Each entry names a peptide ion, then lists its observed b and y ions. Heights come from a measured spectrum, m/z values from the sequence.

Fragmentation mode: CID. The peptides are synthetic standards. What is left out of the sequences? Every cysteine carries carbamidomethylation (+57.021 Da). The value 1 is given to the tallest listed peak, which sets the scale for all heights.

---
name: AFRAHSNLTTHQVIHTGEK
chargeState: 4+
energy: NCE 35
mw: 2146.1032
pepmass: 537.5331
mz_values: [191.10,219.11,261.82,286.15,292.16,333.18,335.67,342.69,350.19,375.21,383.87,392.22,412.88,417.55,434.22,446.25,449.24,455.25,456.25,488.59,493.26,499.76,522.27,524.78,526.28,550.29,567.96,571.28,571.97,575.30,583.31,591.64,605.65,618.82,624.66,625.83,643.67,667.67,670.34,682.37,684.37,692.70,732.38,739.39,782.91,783.44,784.38,788.92,911.49]
intensity_values: [0.02,0.02,0.01,0.02,0.05,0.02,0.06,0.03,0.02,0.01,0.05,0.08,0.06,0.01,0.06,0.08,0.10,0.03,0.38,0.17,1.00,0.11,0.31,0.44,0.35,0.01,0.03,0.09,0.05,0.05,0.09,0.05,0.07,0.11,0.03,0.15,0.11,0.35,0.05,0.14,0.17,0.06,0.12,0.08,0.06,0.15,0.06,0.02,0.02]
annotation: ["y5^3","b2","y7^3","y5^2","b5^2","y3","b6^2","y6^2","y9^3","b3","y10^3","y7^2","b11^3","y11^3","y4","b4","b8^2","y12^3","y8^2","b13^3","y13^3","b9^2","y14^3","y9^2","b14^3","b10^2","y15^3","y5","b15^3","y10^2","b5","y16^3","b16^3","b11^2","b17^3","y11^2","y17^3","b18^3","b6","y12^2","y6","y18^3","b13^2","y13^2","y14^2","y7","b7","b14^2","y8"]

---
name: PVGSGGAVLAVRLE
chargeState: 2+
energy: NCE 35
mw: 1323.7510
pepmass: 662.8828
mz_values: [197.13,254.15,261.14,341.18,398.20,400.26,417.25,455.22,492.80,516.31,526.26,532.81,536.31,564.82,587.35,589.36,614.36,625.33,700.44,738.41,799.50,809.45,870.54,908.52,927.56,984.58,1064.62,1071.62,1128.64,1177.71,1227.71]
intensity_values: [0.05,0.07,0.03,0.07,0.04,0.03,0.45,0.03,0.01,0.36,0.13,0.50,0.02,0.02,0.68,0.40,0.07,0.24,0.81,0.22,0.49,0.19,0.15,0.21,0.27,0.37,0.07,0.16,1.00,0.04,0.06]
annotation: ["b2","b3","y2","b4","b5","y7^2","y3","b6","y10^2","y4","b7","b12^2","y11^2","y12^2","y5","b13^2","y13^2","b8","y6","b9","y7","b10","y8","b11","y9","y10","b12","y11","y12","b13","y13"]

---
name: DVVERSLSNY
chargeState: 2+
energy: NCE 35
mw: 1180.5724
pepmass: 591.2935
mz_values: [182.08,215.10,296.12,314.17,383.16,443.21,484.25,496.24,500.76,533.78,583.27,599.31,686.35,739.37,799.43,868.42,886.46,967.48,1000.51]
intensity_values: [0.10,0.15,0.17,0.10,0.49,0.10,0.42,0.06,0.43,0.03,0.62,0.14,0.08,0.14,1.00,0.29,0.36,0.30,0.31]
annotation: ["y1","b2","y2","b3","y3","b4","y8^2","y4","b9^2","y9^2","y5","b5","b6","y6","b7","y7","b8","y8","b9"]

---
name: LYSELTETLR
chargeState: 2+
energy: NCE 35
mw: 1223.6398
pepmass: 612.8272
mz_values: [277.15,288.20,364.19,389.25,474.75,493.23,518.29,556.29,606.31,619.34,707.36,732.43,836.40,861.47,937.45,948.50,1050.54,1111.56]
intensity_values: [0.21,0.04,0.05,0.13,0.10,0.08,0.21,0.03,0.02,0.36,0.07,0.22,0.05,0.12,0.02,1.00,0.02,0.03]
annotation: ["b2","y2","b3","y3","y8^2","b4","y4","y9^2","b5","y5","b6","y6","b7","y7","b8","y8","b9","y9"]

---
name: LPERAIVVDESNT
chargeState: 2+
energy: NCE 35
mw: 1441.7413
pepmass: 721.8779
mz_values: [234.11,321.14,450.18,496.29,497.29,561.81,565.21,567.32,605.33,662.35,664.28,665.34,680.41,763.35,779.48,876.43,878.55,993.57,1103.57,1122.62,1209.65,1232.61]
intensity_values: [0.02,0.04,0.05,0.03,0.04,0.06,0.17,0.06,0.09,0.15,0.23,0.11,0.41,0.17,0.58,0.02,1.00,0.30,0.01,0.24,0.17,0.01]
annotation: ["y2","y3","y4","b4","b9^2","b10^2","y5","b5","b11^2","b12^2","y6","y12^2","b6","y7","b7","y8","b8","b9","y10","b10","b11","y11"]

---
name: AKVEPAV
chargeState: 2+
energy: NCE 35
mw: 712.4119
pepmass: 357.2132
mz_values: [118.09,189.12,200.14,214.63,263.16,286.18,299.21,321.69,415.22,428.25,514.29,525.30,596.34]
intensity_values: [0.21,0.03,0.16,0.01,0.02,0.84,0.23,0.06,0.06,0.80,0.18,0.04,1.00]
annotation: ["y1","y2","b2","b4^2","b5^2","y3","b3","y6^2","y4","b4","y5","b5","b6"]

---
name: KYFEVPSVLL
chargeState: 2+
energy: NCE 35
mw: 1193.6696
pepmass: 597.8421
mz_values: [245.19,439.23,475.75,528.34,532.29,568.28,627.41,667.34,756.45,764.40,851.43,903.52,950.50,1063.58]
intensity_values: [0.13,0.02,0.10,0.98,0.88,0.10,0.08,1.00,0.01,0.01,0.02,0.02,0.46,0.15]
annotation: ["y2","b3","b8^2","y5","b9^2","b4","y6","b5","y7","b6","b7","y8","b8","b9"]

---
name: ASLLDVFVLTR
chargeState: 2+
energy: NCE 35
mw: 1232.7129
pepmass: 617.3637
mz_values: [175.12,272.16,276.17,367.73,385.24,389.25,481.79,488.32,500.27,538.33,581.85,599.34,635.39,734.46,746.41,845.48,849.48,958.56,962.57,1059.61,1075.65]
intensity_values: [0.02,0.10,0.47,0.04,0.20,0.52,0.34,0.45,0.21,0.30,0.17,0.77,0.94,0.36,0.24,0.33,1.00,0.43,0.37,0.10,0.06]
annotation: ["y1","b3","y2","y6^2","b4","y3","y8^2","y4","b5","y9^2","y10^2","b6","y5","y6","b7","b8","y7","b9","y8","b10","y9"]

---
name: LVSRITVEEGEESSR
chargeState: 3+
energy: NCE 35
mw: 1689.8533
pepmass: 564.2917
mz_values: [213.16,262.15,332.65,349.18,385.25,397.17,449.77,456.29,461.69,478.23,511.23,514.29,542.80,607.27,664.29,670.42,671.85,715.36,739.86,758.88,769.49,789.39,793.33,898.54,922.37,1027.58]
intensity_values: [0.07,0.07,0.04,0.22,0.07,0.07,0.15,0.07,0.11,0.30,0.11,0.48,0.37,1.00,0.41,0.11,0.19,0.11,0.96,0.22,0.19,0.07,0.22,0.11,0.11,0.04]
annotation: ["b2","y2","y6^2","y3","b7^2","y7^2","b8^2","b4","y8^2","y4","y9^2","b9^2","b10^2","y5","y6","b6","b12^2","b13^2","y13^2","b14^2","b7","y14^2","y7","b8","y8","b9"]

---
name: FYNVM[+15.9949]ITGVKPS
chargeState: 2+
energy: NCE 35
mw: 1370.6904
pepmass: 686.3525
mz_values: [203.10,311.14,331.20,425.18,430.27,487.29,524.25,531.29,585.30,588.34,612.82,633.83,671.29,701.42,784.37,848.45,885.42,942.44,947.52,1041.51,1061.57,1169.60]
intensity_values: [0.10,0.03,0.53,0.05,0.03,0.13,0.06,0.02,0.06,0.19,0.02,0.45,0.03,0.06,0.14,0.14,0.10,0.04,0.06,1.00,0.14,0.38]
annotation: ["y2","b2","y3","b3","y4","y5","b4","y10^2","b10^2","y6","y11^2","b11^2","b5","y7","b6","y8","b7","b8","y9","b9","y10","b10"]

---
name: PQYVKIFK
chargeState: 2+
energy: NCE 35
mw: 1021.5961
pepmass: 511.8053
mz_values: [147.11,226.12,294.18,389.18,407.27,438.75,463.28,488.25,535.36,616.35,634.43,729.43,797.49,876.50,925.55]
intensity_values: [0.02,0.41,0.14,0.18,0.10,0.06,0.14,0.14,0.08,0.12,0.20,0.12,1.00,0.25,0.12]
annotation: ["y1","b2","y2","b3","y3","b7^2","y7^2","b4","y4","b5","y5","b6","y6","b7","y7"]

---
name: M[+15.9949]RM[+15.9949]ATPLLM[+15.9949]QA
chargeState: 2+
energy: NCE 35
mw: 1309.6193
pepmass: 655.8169
mz_values: [218.11,365.15,451.18,473.75,478.23,522.22,547.26,582.30,591.32,611.29,623.26,688.37,789.42,833.40,860.45,946.48,1007.49,1093.52]
intensity_values: [0.04,0.18,0.01,0.04,0.13,0.07,0.16,0.01,0.02,0.30,1.00,0.73,0.06,0.25,0.01,0.38,0.02,0.24]
annotation: ["y2","y3","b3","b8^2","y4","b4","b9^2","y10^2","y5","b10^2","b5","y6","y7","b7","y8","b8","y9","b9"]

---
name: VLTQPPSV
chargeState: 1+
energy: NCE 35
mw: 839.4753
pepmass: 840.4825
mz_values: [302.17,399.22,527.28,539.32,628.33,723.40,741.41]
intensity_values: [0.07,1.00,0.03,0.05,0.04,0.09,0.12]
annotation: ["y3","y4","y5","b5","y6","b7","y7"]

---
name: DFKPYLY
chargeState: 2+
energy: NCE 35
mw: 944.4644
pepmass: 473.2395
mz_values: [182.08,263.10,295.17,342.19,382.70,391.20,415.73,458.23,555.28,651.31,683.38,764.40]
intensity_values: [0.51,0.12,0.06,0.03,0.07,0.05,0.03,0.01,0.13,0.10,0.38,1.00]
annotation: ["y1","b2","y2","y5^2","b6^2","b3","y6^2","y3","y4","b5","y5","b6"]